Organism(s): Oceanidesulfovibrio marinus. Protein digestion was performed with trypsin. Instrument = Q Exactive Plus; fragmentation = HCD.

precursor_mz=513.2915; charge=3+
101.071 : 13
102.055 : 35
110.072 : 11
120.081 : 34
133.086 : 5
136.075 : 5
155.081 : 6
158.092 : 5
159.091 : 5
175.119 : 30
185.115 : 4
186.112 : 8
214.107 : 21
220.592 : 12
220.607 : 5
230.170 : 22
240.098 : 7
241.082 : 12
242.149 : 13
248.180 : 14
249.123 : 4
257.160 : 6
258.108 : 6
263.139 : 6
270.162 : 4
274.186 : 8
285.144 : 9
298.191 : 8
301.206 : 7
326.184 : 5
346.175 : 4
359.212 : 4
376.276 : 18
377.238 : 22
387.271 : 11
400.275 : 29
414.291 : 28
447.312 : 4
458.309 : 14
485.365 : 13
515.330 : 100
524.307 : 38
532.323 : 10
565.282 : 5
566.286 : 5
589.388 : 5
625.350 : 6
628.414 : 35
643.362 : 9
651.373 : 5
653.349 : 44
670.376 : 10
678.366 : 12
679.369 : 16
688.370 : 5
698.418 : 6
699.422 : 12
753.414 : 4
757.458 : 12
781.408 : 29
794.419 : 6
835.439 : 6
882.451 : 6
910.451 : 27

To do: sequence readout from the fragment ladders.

The precursor at m/z 513.2915 with charge 3+ has a neutral mass of 1536.853 Da.

y ions: C-terminus first, starting mass water plus a proton (19.018):
y1 175.119: +156.101 = R
y2 274.186: +99.067 = V
y3 387.271: +113.085 = L/I
y4 458.309: +71.038 = A
y5 515.330: +57.021 = G
y6 628.414: +113.084 = L/I
y7 757.458: +129.044 = E
Final y -> MH+: 780.40 = an unassigned stretch

Beginning at a proton (1.007), read the b ions from the N-terminus:
b1 377.238: +376.231 = F with the terminal +229.16
b2 524.307: +147.069 = F
b3 653.349: +129.042 = E
b4 781.408: +128.059 = Q
b5 910.451: +129.043 = E

The peptide (+229.16)-FFEQELGALVR is the match, with a theoretical mass of 1536.850 Da. The steps do not tell L from I, so the letters chosen there are not shown by the ladders.

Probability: 99%
Fragment annotation: y5 at 515.330 | b3 at 653.349 | b2 at 524.307 | E immonium at 102.055 | y6 at 628.414 | F immonium at 120.081 | y1 at 175.119 | b4 at 781.408 | b5 at 910.451 | tag ion at 230.170 | b1 at 377.238 | y4 at 458.309 | internal LGA at 242.149 | Q immonium at 101.071 | y7 at 757.458 | y3 at 387.271 | y2 at 274.186 | internal EQ-H2O at 240.098 | y2-NH3 at 257.160 | internal EQ at 258.108 | a5 at 882.451 | a3 at 625.350 | y1-NH3 at 158.092 | a4 at 753.414